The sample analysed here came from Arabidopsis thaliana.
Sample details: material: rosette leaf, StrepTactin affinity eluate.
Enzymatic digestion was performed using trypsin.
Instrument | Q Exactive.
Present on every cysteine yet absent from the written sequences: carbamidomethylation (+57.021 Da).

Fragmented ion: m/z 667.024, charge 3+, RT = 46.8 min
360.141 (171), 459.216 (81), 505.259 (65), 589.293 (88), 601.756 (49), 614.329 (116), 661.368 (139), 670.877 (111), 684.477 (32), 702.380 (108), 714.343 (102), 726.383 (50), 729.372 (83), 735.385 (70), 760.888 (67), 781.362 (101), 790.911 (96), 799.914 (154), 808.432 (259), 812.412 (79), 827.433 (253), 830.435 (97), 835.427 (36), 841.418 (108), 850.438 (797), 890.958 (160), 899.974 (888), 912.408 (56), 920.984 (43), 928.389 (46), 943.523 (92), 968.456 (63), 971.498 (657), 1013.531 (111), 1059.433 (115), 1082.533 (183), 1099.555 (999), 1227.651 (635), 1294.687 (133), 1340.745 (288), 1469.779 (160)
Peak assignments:
505.259 y4
661.368 y5 +R
808.432 y6 +F
971.498 y7 +Y
1099.555 y8 +Q
1227.651 y9 +K
614.329 y9++
1340.745 y10 +L
670.877 y10++
1469.779 y11 +E
735.385 y11++
799.914 y12++ +E
850.438 y13++ +T
899.974 y14++ +V
1082.533 y8-NH3
726.383 y11-H2O++
790.911 y12-H2O++
890.958 y14-H2O++
360.141 internal-TEE
Leading candidate: SLVTEELKQYFRPEFL (secure)
Chemical formula: C94H143N21O27
Calculated monoisotopic mass: 1998.0462 Da
Share of listed intensity explained: 76%
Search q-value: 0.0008
Measured neutral mass: 1998.050 Da
Specificity: one end was not made by the enzyme